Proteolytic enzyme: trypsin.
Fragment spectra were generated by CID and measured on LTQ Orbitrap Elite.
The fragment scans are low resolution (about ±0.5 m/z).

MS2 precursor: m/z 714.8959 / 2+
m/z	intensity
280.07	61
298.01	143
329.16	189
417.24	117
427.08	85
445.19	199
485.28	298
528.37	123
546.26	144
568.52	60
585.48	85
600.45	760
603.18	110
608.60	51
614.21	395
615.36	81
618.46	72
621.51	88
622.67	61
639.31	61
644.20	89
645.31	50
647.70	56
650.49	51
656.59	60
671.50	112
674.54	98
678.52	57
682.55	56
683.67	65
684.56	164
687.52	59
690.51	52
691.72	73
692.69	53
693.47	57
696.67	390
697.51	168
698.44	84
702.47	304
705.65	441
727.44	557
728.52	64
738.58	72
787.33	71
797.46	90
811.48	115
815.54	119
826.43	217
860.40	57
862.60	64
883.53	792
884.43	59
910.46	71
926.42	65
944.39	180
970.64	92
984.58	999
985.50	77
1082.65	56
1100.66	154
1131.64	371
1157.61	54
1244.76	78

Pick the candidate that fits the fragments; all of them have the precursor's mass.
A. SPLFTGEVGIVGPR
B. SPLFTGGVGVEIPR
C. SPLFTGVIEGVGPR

Option C. Matched fragment ions of the b and y series: 15 for A, 12 for B and 20 for C.

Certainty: 99%
Peak annotations:
329.16 → y3 +GPR
485.28 → y5 +GV
614.21 → y6 +E
727.44 → y7 +I
826.43 → y8 +V
883.53 → y9 +G
984.58 → y10 +T
1131.64 → y11 +F
1244.76 → y12 +L
671.50 → y13²⁺ +P
298.01 → b3 +SPL
445.19 → b4 +F
546.26 → b5 +T
603.18 → b6 +G
702.47 → b7 +V
815.54 → b8 +I
944.39 → b9 +E
1100.66 → b11 +GV
1157.61 → b12 +G
280.07 → b3-H2O
427.08 → b4-H2O
528.37 → b5-H2O
797.46 → b8-H2O
926.42 → b9-H2O
1082.65 → b11-H2O
417.24 → a4
705.65 → parent-H2O²⁺
615.36 → y6 iso1
728.52 → y7 iso1
884.43 → y9 iso1
985.50 → y10 iso1